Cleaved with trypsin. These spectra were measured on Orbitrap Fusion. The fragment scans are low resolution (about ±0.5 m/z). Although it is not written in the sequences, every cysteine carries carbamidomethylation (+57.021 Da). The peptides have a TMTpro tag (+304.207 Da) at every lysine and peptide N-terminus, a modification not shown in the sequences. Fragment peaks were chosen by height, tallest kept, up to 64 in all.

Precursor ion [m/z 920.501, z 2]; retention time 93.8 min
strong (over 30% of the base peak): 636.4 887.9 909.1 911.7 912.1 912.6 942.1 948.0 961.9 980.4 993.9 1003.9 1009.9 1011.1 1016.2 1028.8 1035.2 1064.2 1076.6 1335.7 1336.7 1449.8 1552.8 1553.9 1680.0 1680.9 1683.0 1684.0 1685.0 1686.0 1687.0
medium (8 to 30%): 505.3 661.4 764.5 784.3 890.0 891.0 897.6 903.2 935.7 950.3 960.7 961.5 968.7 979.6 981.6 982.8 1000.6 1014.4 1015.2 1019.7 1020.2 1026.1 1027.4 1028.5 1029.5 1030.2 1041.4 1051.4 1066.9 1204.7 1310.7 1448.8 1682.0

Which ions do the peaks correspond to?
y5	661.4
y9	1076.6
y10 +Q	1204.7
y11 +M	1335.7
y12 +I	1448.8
b2 +SI	505.3
b3 +M	636.4
b4 +Q	764.5
b6 +SQ	979.6
b9 +SLM	1310.7
b11 +LE	1552.8
b6-H2O	961.5
precursor-H2O²⁺	911.7
y11+i	1336.7

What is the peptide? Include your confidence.
SIMQSQSLMLELR (near certain, 99%)

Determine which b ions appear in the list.
b2, b3, b4, b6, b9 and b11.

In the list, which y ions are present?
y5, y9, y10, y11 and y12.

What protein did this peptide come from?
C1q and TNF related 1 (C1QTNF1, A0A5F8A1D6), residues 371 to 383 (not unique: other genes encoding it, 1).

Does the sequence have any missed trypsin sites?
No.